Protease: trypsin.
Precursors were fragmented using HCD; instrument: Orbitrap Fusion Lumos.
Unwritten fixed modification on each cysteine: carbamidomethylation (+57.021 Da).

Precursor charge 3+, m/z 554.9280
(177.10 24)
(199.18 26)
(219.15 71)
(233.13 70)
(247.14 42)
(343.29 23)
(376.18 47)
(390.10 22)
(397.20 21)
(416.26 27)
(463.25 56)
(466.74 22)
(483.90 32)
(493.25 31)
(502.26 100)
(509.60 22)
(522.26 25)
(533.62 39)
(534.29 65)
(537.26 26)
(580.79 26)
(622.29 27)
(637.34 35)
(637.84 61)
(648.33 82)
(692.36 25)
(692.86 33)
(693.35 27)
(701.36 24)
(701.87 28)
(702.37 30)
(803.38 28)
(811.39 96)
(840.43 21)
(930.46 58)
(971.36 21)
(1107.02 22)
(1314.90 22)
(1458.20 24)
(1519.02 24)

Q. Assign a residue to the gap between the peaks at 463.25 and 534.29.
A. The two peaks differ by 71.04; this matches alanine (A), residue mass 71.04.

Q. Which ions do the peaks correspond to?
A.
463.25: y4+
534.29: y5+
648.33: y6+
811.39: y7+
247.14: b2+
376.18: b3+
622.29: b5+
219.15: a2+

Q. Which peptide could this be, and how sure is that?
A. FVEVM[Oxidation]TEYNATQSK
Confidence in the match: confident